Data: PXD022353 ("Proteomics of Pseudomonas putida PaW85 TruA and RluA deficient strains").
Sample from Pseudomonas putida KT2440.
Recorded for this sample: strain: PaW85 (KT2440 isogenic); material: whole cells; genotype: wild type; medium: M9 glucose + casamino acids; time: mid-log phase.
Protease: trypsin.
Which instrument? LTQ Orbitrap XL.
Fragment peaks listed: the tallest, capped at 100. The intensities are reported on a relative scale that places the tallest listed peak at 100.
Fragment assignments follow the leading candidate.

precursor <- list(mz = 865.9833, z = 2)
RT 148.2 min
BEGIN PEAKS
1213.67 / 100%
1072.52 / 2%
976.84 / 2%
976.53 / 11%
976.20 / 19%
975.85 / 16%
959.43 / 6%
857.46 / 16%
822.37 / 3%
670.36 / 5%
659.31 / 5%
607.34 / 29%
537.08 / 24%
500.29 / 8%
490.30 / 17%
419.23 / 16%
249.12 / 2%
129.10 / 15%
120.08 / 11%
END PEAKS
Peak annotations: y6 at 670.36; y11 at 1213.67; y11++ at 607.34; b2 at 249.12; b4 at 419.23; y1-H2O at 129.10; b5-H2O at 500.29; immonium F at 120.08
Rank 1: FTLGVPGYLIHGSNKK (prob. 90%)
Calculated monoisotopic mass: 1729.9515 Da
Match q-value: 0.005
From protein: L,D-TPase catalytic domain-containing protein (PP_2320, Q88KH0)
Residues: 183-198
Species: Pseudomonas putida
Neutral mass: 1729.952 Da
Order taken from the database: F1-T2, L3-G4, P6-I10, H11-K16